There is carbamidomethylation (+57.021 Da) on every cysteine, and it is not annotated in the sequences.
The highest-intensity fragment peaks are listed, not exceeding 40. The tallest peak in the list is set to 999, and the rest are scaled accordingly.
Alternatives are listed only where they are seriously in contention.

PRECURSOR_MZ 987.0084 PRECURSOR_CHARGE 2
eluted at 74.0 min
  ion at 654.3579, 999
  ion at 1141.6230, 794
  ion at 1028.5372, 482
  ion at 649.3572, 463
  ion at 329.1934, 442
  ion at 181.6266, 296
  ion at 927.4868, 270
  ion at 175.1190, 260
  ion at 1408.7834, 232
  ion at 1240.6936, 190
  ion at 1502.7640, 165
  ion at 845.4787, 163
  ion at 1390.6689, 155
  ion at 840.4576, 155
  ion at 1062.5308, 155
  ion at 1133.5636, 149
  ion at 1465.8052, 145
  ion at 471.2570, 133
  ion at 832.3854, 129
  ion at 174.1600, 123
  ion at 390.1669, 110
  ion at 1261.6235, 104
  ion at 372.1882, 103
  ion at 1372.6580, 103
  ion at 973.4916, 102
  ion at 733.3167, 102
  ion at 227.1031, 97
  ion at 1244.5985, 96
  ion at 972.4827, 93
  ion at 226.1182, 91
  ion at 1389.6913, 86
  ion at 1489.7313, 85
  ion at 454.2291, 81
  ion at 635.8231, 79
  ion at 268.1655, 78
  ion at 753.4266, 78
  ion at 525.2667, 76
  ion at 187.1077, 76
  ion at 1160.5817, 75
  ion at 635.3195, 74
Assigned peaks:
ion	m/z
y1 +R	175.1190
y3 +PG	329.1934
y6 +PVE	654.3579
y7 +V	753.4266
y8 +S	840.4576
y9 +S	927.4868
y10 +T	1028.5372
y11 +L	1141.6230
y12 +V	1240.6936
y14 +PA	1408.7834
y15 +G	1465.8052
b8	733.3167
b9 +V	832.3854
internal SV	187.1077
internal GPA	226.1182
internal EP	227.1031
internal PAV	268.1655
Sequences that fit:
1. FDTGSGPAVLTSSVPVEPGR, 0.99
Formula: C86H137N23O30
Theoretical neutral mass: 1971.9902 Da
Mass error: +6.1 ppm
Matched intensity: 60%
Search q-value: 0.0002
Observed mass: 1972.002 Da
Order not fixed by the main ion series: F1-S5, P7-A8, P15-E17, P18-G19

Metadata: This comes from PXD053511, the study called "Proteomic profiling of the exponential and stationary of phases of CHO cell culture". Organism(s): Cricetulus griseus. Recorded for this sample: strain: CHO-K1GS (non-antibody producing); material: cell pellet; medium: CD FortiCHO with 4 mM L-glutamine; treatment: cycloheximide before harvest; dose: 100 µg/ml for 5 min; time: 96 h (exponential phase). Digest: trypsin. For these measurements the instrument was Orbitrap Eclipse and fragmentation was done by HCD.